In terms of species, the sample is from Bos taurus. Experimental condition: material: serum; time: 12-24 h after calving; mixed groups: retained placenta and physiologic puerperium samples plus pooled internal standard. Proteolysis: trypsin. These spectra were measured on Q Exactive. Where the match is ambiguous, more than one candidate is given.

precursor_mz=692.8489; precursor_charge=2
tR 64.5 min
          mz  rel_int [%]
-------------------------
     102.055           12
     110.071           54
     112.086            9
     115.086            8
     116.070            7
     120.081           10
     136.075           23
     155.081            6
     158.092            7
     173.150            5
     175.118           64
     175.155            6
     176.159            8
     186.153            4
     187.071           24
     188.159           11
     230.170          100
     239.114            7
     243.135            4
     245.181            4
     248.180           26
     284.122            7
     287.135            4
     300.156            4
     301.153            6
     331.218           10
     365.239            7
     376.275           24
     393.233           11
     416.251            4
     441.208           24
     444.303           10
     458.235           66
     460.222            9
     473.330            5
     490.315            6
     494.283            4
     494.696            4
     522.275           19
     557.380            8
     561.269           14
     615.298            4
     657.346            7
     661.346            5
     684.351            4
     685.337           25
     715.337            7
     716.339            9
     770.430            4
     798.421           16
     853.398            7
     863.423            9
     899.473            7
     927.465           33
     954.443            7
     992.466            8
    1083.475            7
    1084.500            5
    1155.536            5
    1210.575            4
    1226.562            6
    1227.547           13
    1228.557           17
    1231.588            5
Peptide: [+229.1629]-YEYLEPGER (confidence 0.99)
Precursor mass error: -3.0 ppm
Matched intensity: 55%
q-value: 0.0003
From protein: Serine protease HGFAC (HGFAC, E1BCW0)
Residues: 271-279
What each peak is: imm(E) at 102.06, imm(R-17) at 112.09, imm(Y) at 136.08, y1-17 at 158.09, y1 at 175.12, whole tag at 230.17, internal EPG at 284.12, y2-17 at 287.14, a1 at 365.24, b1 at 393.23, y4-17 at 441.21, y4 at 458.24, a2 at 494.28, b2 at 522.28, a3 at 657.35, b3 at 685.34, a4 at 770.43, b4 at 798.42, y7 at 863.42, a5 at 899.47, b5 at 927.47, y8 at 992.47, b8 at 1210.58